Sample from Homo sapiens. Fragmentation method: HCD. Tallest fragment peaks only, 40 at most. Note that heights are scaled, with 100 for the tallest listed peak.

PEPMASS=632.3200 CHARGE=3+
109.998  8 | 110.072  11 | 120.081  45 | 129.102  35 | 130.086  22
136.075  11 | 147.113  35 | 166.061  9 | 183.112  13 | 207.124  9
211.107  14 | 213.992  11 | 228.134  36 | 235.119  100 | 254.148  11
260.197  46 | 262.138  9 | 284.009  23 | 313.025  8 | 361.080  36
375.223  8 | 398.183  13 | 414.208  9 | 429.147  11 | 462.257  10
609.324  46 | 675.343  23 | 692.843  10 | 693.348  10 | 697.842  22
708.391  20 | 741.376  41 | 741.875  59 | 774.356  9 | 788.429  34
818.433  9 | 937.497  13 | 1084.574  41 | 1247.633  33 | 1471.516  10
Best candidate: INADPHYFTQVFSDLK
P(correct): 90%
Modifications: none; Molecular formula: C88H127N21O26; Precursor error: +6.4 ppm; Matched intensity: 74%; Cleavages seen: 12 of 15; Source protein: Cyclin-dependent kinase 5 activator 1 (CDK5R1, Q15078); Residues: 275-290; Protein's organism: Homo sapiens; Precursor neutral mass: 1893.938 Da; Order not shown by the fragments: I1-N2, A3-D4, T9-Q10
What each peak is: 110.072 -> imm H; 120.081 -> imm F; 129.102 -> y1-18; 130.086 -> y1-17; 136.075 -> imm Y; 147.113 -> y1; 207.124 -> PH-28 internal; 211.107 -> b2-17; 228.134 -> b2; 235.119 -> PH internal; 260.197 -> y2; 375.223 -> y3; 398.183 -> PHY internal; 462.257 -> y4; 609.324 -> y5; 692.843 -> y11(2+); 693.348 -> y11(2+) iso1; 708.391 -> y6; 741.376 -> y12(2+); 741.875 -> y12(2+) iso1; 774.356 -> PHYFTQ internal; 818.433 -> y7-18; 937.497 -> y8; 1084.574 -> y9; 1247.633 -> y10